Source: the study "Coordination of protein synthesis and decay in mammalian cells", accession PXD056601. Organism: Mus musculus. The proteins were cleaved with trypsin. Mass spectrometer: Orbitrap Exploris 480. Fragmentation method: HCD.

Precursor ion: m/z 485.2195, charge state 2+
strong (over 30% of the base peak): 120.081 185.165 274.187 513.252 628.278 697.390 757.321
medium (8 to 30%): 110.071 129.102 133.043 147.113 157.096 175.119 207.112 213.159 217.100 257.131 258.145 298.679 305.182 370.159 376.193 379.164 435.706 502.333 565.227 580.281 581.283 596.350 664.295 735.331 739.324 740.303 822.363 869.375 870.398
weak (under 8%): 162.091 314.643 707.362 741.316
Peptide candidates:
1. FSAVC[Carbamidomethyl]EEK - high, 99%
Mods: carbamidomethylation on C5
Matched intensity: 28%
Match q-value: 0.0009
Protein match: WASH complex subunit 3 (Washc3, Q9CR27)
Protein positions: 44-51
Taxon: Mus musculus
Precursor neutral mass: 968.424 Da
Order not shown by the fragments: C5-E7
Annotation:
  147.113 y_1
  565.227 y_4
  664.295 y_5
  735.331 y_6
  822.363 y_7
  129.102 y_1-H2O
  258.145 y_2-H2O
  217.100 b_2-H2O
  207.112 a_2
  120.081 immonium F
  133.043 immonium C(cam)